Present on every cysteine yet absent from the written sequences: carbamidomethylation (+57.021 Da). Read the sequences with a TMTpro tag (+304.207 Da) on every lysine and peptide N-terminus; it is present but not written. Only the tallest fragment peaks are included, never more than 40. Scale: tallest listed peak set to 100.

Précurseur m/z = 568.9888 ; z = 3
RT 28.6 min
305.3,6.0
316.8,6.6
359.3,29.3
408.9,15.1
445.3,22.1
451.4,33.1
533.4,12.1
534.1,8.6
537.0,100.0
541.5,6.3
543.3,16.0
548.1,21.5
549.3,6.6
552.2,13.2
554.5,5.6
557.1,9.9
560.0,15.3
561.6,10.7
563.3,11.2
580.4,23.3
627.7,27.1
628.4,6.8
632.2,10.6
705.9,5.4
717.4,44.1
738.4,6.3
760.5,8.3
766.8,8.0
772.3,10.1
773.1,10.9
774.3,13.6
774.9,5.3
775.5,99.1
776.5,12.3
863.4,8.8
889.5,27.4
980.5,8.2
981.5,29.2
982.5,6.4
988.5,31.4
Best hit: QQAQEVHEK
P(correct): 99%
Also possible: -
Formula: C61[13C]14H123N17[15N]4O23; Matched intensity: 52%; Neutral mass: 1703.945 Da
Assignments:
b3 2+: 316.8
y3 2+: 359.3
y4 2+: 408.9
b5 2+: 445.3
y1: 451.4
y6 2+: 537.0
b2-H2O: 543.3
b7-H2O 2+: 554.5
y2: 580.4
b8 2+ or y8-H2O 2+: 627.7
y3: 717.4
b4: 760.5
b5: 889.5
b6: 988.5

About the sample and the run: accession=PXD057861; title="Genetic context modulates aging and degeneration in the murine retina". The sample under study is from Mus musculus. Experimental condition: material: retina; mixed conditions: nine mouse strains at 4, 12 and 18 months, both sexes, plus pooled carrier channel. Peptides were generated by digestion with trypsin. Recorded with CID fragmentation (instrument: Orbitrap Eclipse). Fragment m/z values are accurate only to about 0.5.